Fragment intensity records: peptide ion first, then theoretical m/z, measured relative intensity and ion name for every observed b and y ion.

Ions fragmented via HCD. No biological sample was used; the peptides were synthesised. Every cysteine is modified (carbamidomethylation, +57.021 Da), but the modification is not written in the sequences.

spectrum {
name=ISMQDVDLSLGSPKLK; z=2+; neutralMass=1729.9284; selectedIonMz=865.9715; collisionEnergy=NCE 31
|mass/charge|abundance|Annotation|
|---|---|---|
|147.113|0.10|y1+|
|201.123|0.22|b2+|
|260.197|0.11|y2+|
|460.222|0.09|b4+|
|485.345|0.56|y4+|
|572.377|0.11|y5+|
|575.249|0.16|b5+|
|629.398|0.52|y6+|
|636.364|0.03|y12++|
|674.318|0.04|b6+|
|700.393|0.18|y13++|
|742.482|0.25|y7+|
|765.913|0.29|y14++|
|789.345|0.15|b7+|
|809.429|0.22|y15++|
|829.514|0.66|y8+|
|942.598|0.41|y9+|
|1057.625|1.00|y10+|
|1156.694|0.37|y11+|
|1271.721|0.67|y12+|
|1399.779|0.15|y13+|
|1530.820|0.03|y14+|
}

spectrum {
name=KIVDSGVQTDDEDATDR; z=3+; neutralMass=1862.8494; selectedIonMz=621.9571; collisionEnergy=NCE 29
|mass/charge|abundance|Annotation|
|---|---|---|
|175.119|0.24|y1+|
|242.186|0.07|b2+|
|290.146|0.10|y2+|
|341.255|0.18|b3+|
|350.205|0.07|b7++|
|391.194|0.36|y3+|
|414.235|0.03|b8++|
|456.282|0.15|b4+|
|462.231|0.66|y4+|
|464.759|0.09|b9++|
|519.205|0.07|y9++|
|543.314|0.09|b5+|
|577.258|0.88|y5+|
|600.335|0.88|b6+|
|699.404|1.00|b7+|
|706.300|0.47|y6+|
|821.327|0.72|y7+|
|827.462|0.36|b8+|
|928.510|0.06|b9+|
|936.354|0.62|y8+|
|1037.402|0.84|y9+|
|1043.537|0.07|b10+|
|1158.564|0.03|b11+|
|1165.460|0.08|y10+|
}

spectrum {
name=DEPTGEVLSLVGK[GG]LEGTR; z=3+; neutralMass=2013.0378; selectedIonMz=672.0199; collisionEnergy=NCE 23
|mass/charge|abundance|Annotation|
|---|---|---|
|245.077|0.32|b2+|
|333.188|0.02|y3+|
|437.741|0.02|y7++|
|462.231|0.02|y4+|
|575.315|0.02|y5+|
|587.333|0.02|y10++|
|643.875|0.02|y11++|
|693.409|0.05|y12++|
|786.441|0.10|y14++|
|836.965|0.10|y15++|
|874.474|0.05|y7+|
|885.491|1.00|y16++|
}

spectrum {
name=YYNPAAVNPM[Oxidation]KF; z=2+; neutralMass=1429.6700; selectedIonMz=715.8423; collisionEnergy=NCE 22
|mass/charge|abundance|Annotation|
|---|---|---|
|166.086|0.01|y1+|
|294.181|0.07|y2+|
|327.134|0.47|b2+|
|441.177|0.56|b3+|
|495.758|0.18|y9++|
|538.269|0.26|y4+|
|552.779|0.44|y10++|
|609.267|0.06|b5+|
|633.303|0.02|b11++|
|634.311|0.06|y11++|
|652.312|0.31|y5+|
|680.304|0.09|b6+|
|751.381|0.18|y6+|
|779.372|0.16|b7+|
|822.418|0.16|y7+|
|893.415|0.15|b8+|
|990.508|1.00|y9+|
|1104.551|0.38|y10+|
|1137.503|0.03|b10+|
|1267.614|0.02|y11+|
}

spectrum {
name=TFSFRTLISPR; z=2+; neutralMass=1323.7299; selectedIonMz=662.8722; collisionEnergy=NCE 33
|mass/charge|abundance|Annotation|
|---|---|---|
|175.119|0.85|y1+|
|249.123|0.69|b2+|
|272.172|0.59|y2+|
|336.155|0.21|b3+|
|359.204|0.72|y3+|
|421.764|0.10|y7++|
|472.288|0.38|y4+|
|483.224|0.05|b4+|
|495.298|0.23|y8++|
|527.290|0.13|b9++|
|538.814|0.21|y9++|
|585.372|0.36|y5+|
|612.348|0.23|y10++|
|639.325|0.28|b5+|
|686.420|1.00|y6+|
|740.373|0.10|b6+|
|853.457|0.26|b7+|
|966.541|0.62|b8+|
|1053.573|0.90|b9+|
|1076.621|0.05|y9+|
|1150.625|0.10|b10+|
}

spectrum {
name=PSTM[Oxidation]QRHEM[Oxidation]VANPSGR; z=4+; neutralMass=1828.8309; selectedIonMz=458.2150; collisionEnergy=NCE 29
|mass/charge|abundance|Annotation|
|---|---|---|
|175.119|0.04|y1+|
|185.092|0.04|b2+|
|208.616|0.39|y4++|
|232.140|0.08|y2+|
|265.638|0.02|y5++|
|285.469|0.01|b7+++|
|301.156|0.01|y6++|
|319.172|0.23|y3+|
|328.484|0.13|b8+++|
|359.171|0.02|b6++|
|377.495|0.80|b9+++|
|410.518|0.36|b10+++|
|416.225|1.00|y4+|
|427.701|0.06|b7++|
|434.197|0.11|b11+++|
|472.212|0.13|b12+++|
|492.222|0.19|b8++|
|530.268|0.48|y5+|
|549.256|0.01|y14+++|
|557.259|0.02|y10++|
|565.740|0.77|b9++|
|578.267|0.07|y15+++|
|615.274|0.35|b10++|
|650.792|0.25|b11++|
|700.374|0.01|y7+|
|707.814|0.20|b12++|
|854.394|0.01|b7+|
|983.436|0.01|b8+|
}

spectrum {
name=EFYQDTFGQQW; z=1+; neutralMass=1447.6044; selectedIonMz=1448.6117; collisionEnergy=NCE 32
|mass/charge|abundance|Annotation|
|---|---|---|
|205.097|0.41|y1+|
|277.118|1.00|b2+|
|333.156|0.98|y2+|
|440.182|0.16|b3+|
|461.214|0.52|y3+|
|568.240|0.30|b4+|
|683.267|0.27|b5+|
|784.315|0.42|b6+|
|931.383|0.29|b7+|
|988.405|0.21|b8+|
}

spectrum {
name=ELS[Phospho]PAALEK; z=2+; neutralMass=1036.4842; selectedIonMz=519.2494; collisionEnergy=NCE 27
|mass/charge|abundance|Annotation|
|---|---|---|
|147.113|0.30|y1+|
|243.134|0.21|b2+|
|276.155|0.31|y2+|
|314.687|0.20|y6++|
|389.239|0.49|y3+|
|398.186|0.01|y7++|
|410.132|0.10|b3+|
|454.728|0.06|y8++|
|460.277|0.56|y4+|
|531.314|0.48|y5+|
|628.366|1.00|y6+|
|649.259|0.01|b6+|
|795.365|0.41|y7+|
|908.449|0.01|y8+|
}

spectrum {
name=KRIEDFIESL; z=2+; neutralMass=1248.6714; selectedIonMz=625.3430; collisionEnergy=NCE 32
|mass/charge|abundance|Annotation|
|---|---|---|
|132.102|0.53|y1+|
|219.134|0.86|y2+|
|395.216|0.23|b6++|
|451.758|0.11|b7++|
|516.280|0.12|b8++|
|527.330|0.14|b4+|
|559.796|0.10|b9++|
|642.357|0.57|b5+|
|789.425|1.00|b6+|
|902.509|0.73|b7+|
|1031.552|0.95|b8+|
|1118.584|0.09|b9+|
}

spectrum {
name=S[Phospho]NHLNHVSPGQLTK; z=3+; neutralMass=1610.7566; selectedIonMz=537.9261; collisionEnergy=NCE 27
|mass/charge|abundance|Annotation|
|---|---|---|
|147.113|0.07|y1+|
|248.160|0.06|y2+|
|322.192|0.15|y6++|
|361.245|0.02|y3+|
|365.708|0.05|y7++|
|392.150|0.21|b6++|
|415.243|0.02|y8++|
|419.107|0.02|b3+|
|441.685|0.12|b7++|
|483.772|0.04|y9++|
|485.201|0.08|b8++|
|540.793|0.04|y10++|
|546.325|0.04|y5+|
|597.336|0.11|y11++|
|626.267|0.03|b11++|
|643.377|0.61|y6+|
|646.234|0.01|b5+|
|665.865|0.05|y12++|
|682.809|0.01|b12++|
|730.409|1.00|y7+|
|783.293|0.12|b6+|
|829.478|0.10|y8+|
}

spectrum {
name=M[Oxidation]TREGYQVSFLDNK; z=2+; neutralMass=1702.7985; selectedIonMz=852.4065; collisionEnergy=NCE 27
|mass/charge|abundance|Annotation|
|---|---|---|
|147.113|0.14|y1+|
|261.156|1.00|y2+|
|376.183|0.39|y3+|
|405.191|0.04|b3+|
|441.692|0.08|b7++|
|489.267|0.25|y4+|
|491.227|0.08|b8++|
|534.234|0.04|b4+|
|534.743|0.08|b9++|
|591.255|0.02|b5+|
|608.277|0.02|b10++|
|636.335|0.14|y5+|
|722.332|0.04|b12++|
|723.367|0.25|y6+|
|728.365|0.02|y12++|
|754.319|0.08|b6+|
|822.436|0.10|y7+|
|882.377|0.20|b7+|
|981.446|0.31|b8+|
|1068.478|0.20|b9+|
|1170.579|0.02|y10+|
|1215.546|0.22|b10+|
|1328.630|0.22|b11+|
|1443.657|0.39|b12+|
|1557.700|0.04|b13+|
}

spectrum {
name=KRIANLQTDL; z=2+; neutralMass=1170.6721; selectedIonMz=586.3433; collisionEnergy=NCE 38
|mass/charge|abundance|Annotation|
|---|---|---|
|132.102|0.32|y1+|
|247.129|0.48|y2+|
|285.203|0.21|b2+|
|292.187|0.06|b5++|
|348.177|0.09|y3+|
|348.729|0.31|b6++|
|398.287|0.06|b3+|
|412.759|0.16|b7++|
|463.283|0.03|b8++|
|469.325|0.24|b4+|
|476.235|0.01|y4+|
|520.796|0.13|b9++|
|583.367|1.00|b5+|
|696.452|0.72|b6+|
|824.510|0.73|b7+|
|925.558|0.06|b8+|
|1040.585|0.21|b9+|
|1043.584|0.03|y9+|
}